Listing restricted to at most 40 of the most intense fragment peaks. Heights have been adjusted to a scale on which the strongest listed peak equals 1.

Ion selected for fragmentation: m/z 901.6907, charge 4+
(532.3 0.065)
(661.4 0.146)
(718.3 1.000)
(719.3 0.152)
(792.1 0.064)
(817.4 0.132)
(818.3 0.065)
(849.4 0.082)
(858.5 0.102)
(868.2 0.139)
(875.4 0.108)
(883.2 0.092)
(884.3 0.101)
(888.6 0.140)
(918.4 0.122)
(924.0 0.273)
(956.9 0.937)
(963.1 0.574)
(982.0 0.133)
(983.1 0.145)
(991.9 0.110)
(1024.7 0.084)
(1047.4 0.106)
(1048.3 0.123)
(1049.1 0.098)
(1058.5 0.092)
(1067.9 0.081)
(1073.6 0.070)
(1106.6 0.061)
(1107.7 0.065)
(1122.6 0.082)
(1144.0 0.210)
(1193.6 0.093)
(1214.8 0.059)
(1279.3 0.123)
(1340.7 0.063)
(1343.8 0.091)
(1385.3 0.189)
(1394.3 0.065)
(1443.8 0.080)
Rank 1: no reliable match

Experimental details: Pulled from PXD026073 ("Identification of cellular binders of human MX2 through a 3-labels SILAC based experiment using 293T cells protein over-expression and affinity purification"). Origin (species): Homo sapiens. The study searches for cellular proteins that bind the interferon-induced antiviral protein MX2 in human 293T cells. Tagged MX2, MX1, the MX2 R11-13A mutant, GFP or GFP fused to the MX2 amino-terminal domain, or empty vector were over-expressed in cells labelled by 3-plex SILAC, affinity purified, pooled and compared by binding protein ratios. Conditions of this sample: strain: 293T; material: cell lysate; extract: streptavidin affinity purification. Peptides were generated by digestion with trypsin. The spectra were recorded on LTQ Orbitrap Velos. Fragment tolerance: 0.5 m/z.